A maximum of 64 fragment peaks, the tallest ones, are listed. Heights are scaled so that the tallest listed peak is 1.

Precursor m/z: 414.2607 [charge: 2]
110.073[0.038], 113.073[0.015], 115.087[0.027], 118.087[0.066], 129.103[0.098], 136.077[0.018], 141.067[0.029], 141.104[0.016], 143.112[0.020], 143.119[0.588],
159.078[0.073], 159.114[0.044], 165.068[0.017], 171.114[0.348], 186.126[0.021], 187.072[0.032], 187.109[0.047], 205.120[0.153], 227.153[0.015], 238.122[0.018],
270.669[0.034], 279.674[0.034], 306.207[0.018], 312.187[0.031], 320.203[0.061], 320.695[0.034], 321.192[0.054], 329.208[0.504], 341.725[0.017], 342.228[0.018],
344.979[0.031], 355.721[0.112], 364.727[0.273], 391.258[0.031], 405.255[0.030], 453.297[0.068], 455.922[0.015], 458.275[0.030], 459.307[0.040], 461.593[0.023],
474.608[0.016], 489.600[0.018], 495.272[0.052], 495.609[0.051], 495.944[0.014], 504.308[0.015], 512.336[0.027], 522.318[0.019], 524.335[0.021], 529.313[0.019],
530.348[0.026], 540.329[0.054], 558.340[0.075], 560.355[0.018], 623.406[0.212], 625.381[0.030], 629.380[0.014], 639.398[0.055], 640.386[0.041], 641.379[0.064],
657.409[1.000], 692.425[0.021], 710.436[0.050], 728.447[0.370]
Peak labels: {"118.087": "y1", "205.120": "y2", "560.355": "y5", "657.409": "y6", "329.208": "y6 2+", "728.447": "y7", "364.727": "y7 2+", "171.114": "b2", "623.406": "b6", "710.436": "b7", "355.721": "b7 2+", "187.109": "y2-H2O", "639.398": "y6-H2O", "640.386": "y6-NH3", "320.203": "y6-H2O 2+", "320.695": "y6-NH3 2+", "692.425": "b7-H2O", "143.119": "a2", "405.255": "precursor-H2O 2+", "453.297": "int(PRAK)", "540.329": "int(PRAKS)"}
Interpretation: VAPRAKSV (0.99)
Elemental formula: C36H66N12O10; Calculated mass: 826.5025 Da; Precursor error: +5.3 ppm; Intensity explained: 76%; Bond coverage: 5 of 7; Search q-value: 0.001; Protein: DNA topoisomerase 2-alpha (TOP2A, P11388); Order not fixed by the main ion series: R4-K6

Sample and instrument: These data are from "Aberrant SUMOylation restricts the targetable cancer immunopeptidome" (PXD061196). Derived from Homo sapiens. Conditions of this sample: strain: Karpas-1106P; material: cells (cell line); health: primary mediastinal large B-cell lymphoma; extract: HLA class-I bound peptides (W6/32 immunopurification). No enzymatic digestion preceded the measurement of these peptides. How were the spectra acquired? On Q Exactive, using HCD.